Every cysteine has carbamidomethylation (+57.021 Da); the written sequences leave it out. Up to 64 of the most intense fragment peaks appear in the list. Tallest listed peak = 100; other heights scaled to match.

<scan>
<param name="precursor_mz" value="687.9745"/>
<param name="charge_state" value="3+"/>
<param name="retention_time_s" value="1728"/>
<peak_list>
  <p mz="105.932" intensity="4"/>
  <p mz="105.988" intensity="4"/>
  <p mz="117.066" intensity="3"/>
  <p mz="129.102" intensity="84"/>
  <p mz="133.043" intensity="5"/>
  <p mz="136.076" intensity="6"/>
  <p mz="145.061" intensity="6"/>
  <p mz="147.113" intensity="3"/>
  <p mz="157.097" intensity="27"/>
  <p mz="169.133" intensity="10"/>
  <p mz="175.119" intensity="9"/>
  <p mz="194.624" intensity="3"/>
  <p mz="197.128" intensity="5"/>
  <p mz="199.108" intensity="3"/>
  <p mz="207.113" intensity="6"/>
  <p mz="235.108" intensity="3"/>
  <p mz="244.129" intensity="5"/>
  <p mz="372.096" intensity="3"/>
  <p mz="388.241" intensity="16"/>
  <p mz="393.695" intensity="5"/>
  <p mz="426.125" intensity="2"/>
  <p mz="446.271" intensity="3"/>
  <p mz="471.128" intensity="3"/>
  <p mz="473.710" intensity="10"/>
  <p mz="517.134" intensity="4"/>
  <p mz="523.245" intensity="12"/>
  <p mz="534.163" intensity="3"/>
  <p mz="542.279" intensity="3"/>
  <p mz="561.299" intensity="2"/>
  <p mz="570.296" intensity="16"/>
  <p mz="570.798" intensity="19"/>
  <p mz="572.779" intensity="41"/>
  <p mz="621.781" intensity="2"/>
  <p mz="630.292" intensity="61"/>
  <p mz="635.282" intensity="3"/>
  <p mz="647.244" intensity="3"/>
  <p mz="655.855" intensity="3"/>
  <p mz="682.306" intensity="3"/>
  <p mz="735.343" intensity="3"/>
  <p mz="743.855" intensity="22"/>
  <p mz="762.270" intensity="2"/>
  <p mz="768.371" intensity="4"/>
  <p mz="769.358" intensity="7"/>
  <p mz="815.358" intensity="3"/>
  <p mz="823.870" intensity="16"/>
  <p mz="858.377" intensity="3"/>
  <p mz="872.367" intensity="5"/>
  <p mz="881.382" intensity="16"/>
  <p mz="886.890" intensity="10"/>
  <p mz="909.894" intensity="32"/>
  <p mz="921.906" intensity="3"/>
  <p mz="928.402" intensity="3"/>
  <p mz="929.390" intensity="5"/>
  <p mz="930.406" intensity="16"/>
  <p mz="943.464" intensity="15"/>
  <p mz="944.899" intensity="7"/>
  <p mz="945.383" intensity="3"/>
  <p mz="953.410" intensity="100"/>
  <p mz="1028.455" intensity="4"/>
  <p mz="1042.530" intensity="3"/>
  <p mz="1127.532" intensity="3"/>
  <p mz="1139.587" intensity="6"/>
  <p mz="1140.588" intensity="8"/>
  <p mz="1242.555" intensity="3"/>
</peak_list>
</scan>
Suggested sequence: GVSGS[+27.9949]CNIDVVCPEGDGRR
Confidence: probable
Mods: formylation on S5
Chemical formula: C80H132N28O32S2
Precursor error: +0.6 ppm
Backbone bonds with an ion: 12 of 18
Source protein: Protease 1 (P15636)
Precursor neutral mass: 2060.902 Da
Order not shown by the fragments: G1-V2, N7-I8, P13-D16, G17-R18
Annotation:
- internal SG-CO, 117.066
- a2, 129.102
- imm(C(cam)), 133.043
- internal SG, 145.061
- b2, 157.097
- y1, 175.119
- y3++, 194.624
- b3, 244.129
- y3, 388.241
- y7++, 393.695
- y8++, 473.710
- y9++, 523.245
- y5-H2O, 542.279
- y10++, 572.779
- y11-NH3++, 621.781
- y11++, 630.292
- y13-NH3++, 735.343
- y13++, 743.855
- y7-H2O, 768.371
- y7-NH3, 769.358
- y14-NH3++, 815.358
- y14++, 823.870
- y15++, 881.382
- y16++, 909.894
- y8-H2O, 928.402
- y8-NH3, 929.390
- y17-NH3++, 944.899
- y17++, 953.410
- y9-NH3, 1028.455
- y10-NH3, 1127.532
- y11-NH3, 1242.555

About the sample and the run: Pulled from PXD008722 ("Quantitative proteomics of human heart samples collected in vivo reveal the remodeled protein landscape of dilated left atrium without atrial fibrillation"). Species: Homo sapiens. Recorded for this sample: material: right atrium biopsy; clinical group: mitral valve regurgitation; fraction: 9. Peptides were generated by digestion with trypsin. Fragmentation: HCD; instrument: Q Exactive.